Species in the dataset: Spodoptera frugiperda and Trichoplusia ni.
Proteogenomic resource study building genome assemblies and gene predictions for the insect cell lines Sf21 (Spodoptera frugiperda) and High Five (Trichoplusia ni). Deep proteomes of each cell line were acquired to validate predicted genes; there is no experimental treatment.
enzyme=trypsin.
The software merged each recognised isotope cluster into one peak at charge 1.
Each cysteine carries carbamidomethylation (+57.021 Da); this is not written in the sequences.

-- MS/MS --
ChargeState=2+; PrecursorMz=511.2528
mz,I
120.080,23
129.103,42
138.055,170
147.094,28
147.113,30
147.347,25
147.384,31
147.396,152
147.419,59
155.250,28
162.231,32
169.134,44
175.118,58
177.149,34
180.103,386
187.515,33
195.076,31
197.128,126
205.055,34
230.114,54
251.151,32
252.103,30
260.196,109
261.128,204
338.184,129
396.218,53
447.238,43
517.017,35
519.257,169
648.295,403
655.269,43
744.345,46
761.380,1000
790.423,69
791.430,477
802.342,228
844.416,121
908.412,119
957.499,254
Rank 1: LM(ox)LEENTR
Assignment confidence: very strong, 99%
Modifications: oxidation on M2 | Chemical formula: C41H72N12O16S | Theoretical neutral mass: 1020.4910 Da | Cleavages seen: 5 of 7 | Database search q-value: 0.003
What each peak is:
* 175.118 = y1
* 197.128 = b2-64
* 261.128 = b2
* 519.257 = y4
* 648.295 = y5
* 744.345 = y6-17
* 761.380 = y6
* 844.416 = y7-64
* 908.412 = y7